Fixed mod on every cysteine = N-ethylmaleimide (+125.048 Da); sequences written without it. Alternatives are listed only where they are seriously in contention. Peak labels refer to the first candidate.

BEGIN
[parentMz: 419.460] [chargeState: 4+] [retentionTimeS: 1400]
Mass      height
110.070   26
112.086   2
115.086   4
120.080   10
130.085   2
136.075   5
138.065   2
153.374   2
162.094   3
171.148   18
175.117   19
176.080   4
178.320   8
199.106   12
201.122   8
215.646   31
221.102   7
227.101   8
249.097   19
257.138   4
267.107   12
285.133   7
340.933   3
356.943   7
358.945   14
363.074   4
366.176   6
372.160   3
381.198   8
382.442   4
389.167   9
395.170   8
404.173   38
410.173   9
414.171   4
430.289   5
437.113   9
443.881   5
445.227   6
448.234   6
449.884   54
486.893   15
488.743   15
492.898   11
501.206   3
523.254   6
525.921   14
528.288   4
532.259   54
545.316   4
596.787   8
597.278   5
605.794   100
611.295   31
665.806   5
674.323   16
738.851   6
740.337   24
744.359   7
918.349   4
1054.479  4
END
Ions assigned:
175.117 → y1 +R
430.289 → y3 +VR
215.646 → y3 2+
545.316 → y4 +D
381.198 → y6 2+ +SE
445.227 → y7 2+ +Q
488.743 → y8 2+ +S
532.259 → y9 2+ +S
605.794 → y10 2+ +F
674.323 → y11 2+ +H
449.884 → y11 3+
738.851 → y12 2+ +E
492.898 → y12 3+
525.921 → y13 3+ +V
528.288 → y4-NH3
744.359 → y6-NH3
523.254 → y9-H2O 2+
596.787 → y10-H2O 2+
597.278 → y10-NH3 2+
665.806 → y11-NH3 2+
171.148 → a2
249.097 → int EH-H2O
257.138 → int HF-CO
267.107 → int EH
285.133 → int HF
366.176 → int VEH
501.206 → int EHFS
110.070 → Imm-H
112.086 → Imm-R-NH3
120.080 → Imm-F
Best match: VVEHFSSQSEDVRR (almost certain, 99%)
Chemical formula: C70H111N23O25
Monoisotopic mass: 1673.8121 Da
Residues whose order the peaks leave open: S9-E10, V12-R13

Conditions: The study's record names Yarrowia lipolytica and Rhodotorula toruloides. The sample: strain: IFO0880; material: cells; method: label-free data-dependent acquisition, Orbitrap Fusion Lumos. Digestion of the proteins employed trypsin. Fragmentation = HCD.